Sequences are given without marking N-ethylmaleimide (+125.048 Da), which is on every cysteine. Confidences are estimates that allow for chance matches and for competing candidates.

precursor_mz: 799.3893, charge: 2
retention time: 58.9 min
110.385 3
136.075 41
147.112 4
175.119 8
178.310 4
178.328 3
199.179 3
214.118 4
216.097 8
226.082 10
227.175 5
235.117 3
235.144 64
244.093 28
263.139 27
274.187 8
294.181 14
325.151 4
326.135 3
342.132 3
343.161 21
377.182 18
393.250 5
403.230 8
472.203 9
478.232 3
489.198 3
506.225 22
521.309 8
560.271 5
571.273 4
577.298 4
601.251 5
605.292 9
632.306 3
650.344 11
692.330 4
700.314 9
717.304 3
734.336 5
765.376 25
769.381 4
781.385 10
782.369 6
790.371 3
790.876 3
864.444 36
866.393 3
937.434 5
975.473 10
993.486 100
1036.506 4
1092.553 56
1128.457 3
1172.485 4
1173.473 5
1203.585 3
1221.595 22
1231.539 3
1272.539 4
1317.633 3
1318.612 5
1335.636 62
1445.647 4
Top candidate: YVNEVEVDEQVFK [confident]
Formula: C72H108N16O25
Precursor error: -1.9 ppm
Intensity explained: 83%
Cleavages seen: 11 of 12
Order not shown by the fragments: Y1-V2
Fragment matches:
* 147.112 = y1
* 294.181 = y2
* 393.250 = y3
* 521.309 = y4
* 650.344 = y5
* 765.376 = y6
* 864.444 = y7
* 993.486 = y8
* 1092.553 = y9
* 1221.595 = y10
* 1335.636 = y11
* 263.139 = b2
* 377.182 = b3
* 506.225 = b4
* 605.292 = b5
* 734.336 = b6
* 975.473 = y8-H2O
* 1203.585 = y10-H2O
* 1317.633 = y11-H2O
* 1318.612 = y11-NH3
* 489.198 = b4-NH3
* 717.304 = b6-NH3
* 235.144 = a2
* 478.232 = a4
* 577.298 = a5
* 790.876 = p-NH3++
* 214.118 = internal VN
* 216.097 = internal NE-CO
* 226.082 = internal NE-H2O
* 244.093 = internal NE
* 325.151 = internal VNE-H2O
* 343.161 = internal VNE
* 472.203 = internal NEVE
* 136.075 = immonium Y

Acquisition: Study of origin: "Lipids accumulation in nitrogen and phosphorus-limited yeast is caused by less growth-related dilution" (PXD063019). The study covers Yarrowia lipolytica and Rhodotorula toruloides. Enzyme used for proteolysis: trypsin. Spectra were acquired by HCD fragmentation.